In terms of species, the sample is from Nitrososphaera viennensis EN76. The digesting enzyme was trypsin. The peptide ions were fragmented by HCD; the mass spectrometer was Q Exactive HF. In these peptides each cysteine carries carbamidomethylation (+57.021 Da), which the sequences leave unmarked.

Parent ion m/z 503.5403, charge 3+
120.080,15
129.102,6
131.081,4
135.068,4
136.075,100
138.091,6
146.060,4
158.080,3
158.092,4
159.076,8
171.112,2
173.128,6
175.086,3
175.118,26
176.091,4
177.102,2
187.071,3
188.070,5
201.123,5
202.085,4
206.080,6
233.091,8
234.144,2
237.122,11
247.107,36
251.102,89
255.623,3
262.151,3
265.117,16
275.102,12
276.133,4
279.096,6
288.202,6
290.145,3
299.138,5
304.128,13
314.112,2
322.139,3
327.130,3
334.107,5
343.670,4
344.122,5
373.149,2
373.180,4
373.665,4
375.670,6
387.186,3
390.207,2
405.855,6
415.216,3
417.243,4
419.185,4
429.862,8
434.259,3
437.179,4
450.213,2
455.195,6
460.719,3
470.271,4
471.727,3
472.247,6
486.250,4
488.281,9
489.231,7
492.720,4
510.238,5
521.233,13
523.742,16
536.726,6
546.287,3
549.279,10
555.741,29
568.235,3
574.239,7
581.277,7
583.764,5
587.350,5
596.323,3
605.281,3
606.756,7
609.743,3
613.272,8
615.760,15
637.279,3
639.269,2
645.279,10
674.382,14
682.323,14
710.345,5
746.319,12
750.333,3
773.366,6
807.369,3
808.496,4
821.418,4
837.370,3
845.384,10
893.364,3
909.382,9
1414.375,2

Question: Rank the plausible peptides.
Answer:
  DYGTYYTAHM[Oxidation]DR (high)

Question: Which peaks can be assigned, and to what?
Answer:
y1	175.12
y2	290.15
y3	437.18
y4	574.24
y5	645.28
y6	746.32
y6++	373.67
y7	909.38
y7++	455.20
y10++	615.76
b2	279.10
b9++	536.73
y1-NH3	158.09
y3-CH4SO	373.18
y4-CH4SO	510.24
y5-CH4SO	581.28
y6-CH4SO	682.32
y7-CH4SO	845.38
y10-CH4SO++	583.76
y10-H2O++	606.76
a2	251.10
int. YGT-H2O	304.13
int. YGT	322.14
imm(Y)	136.08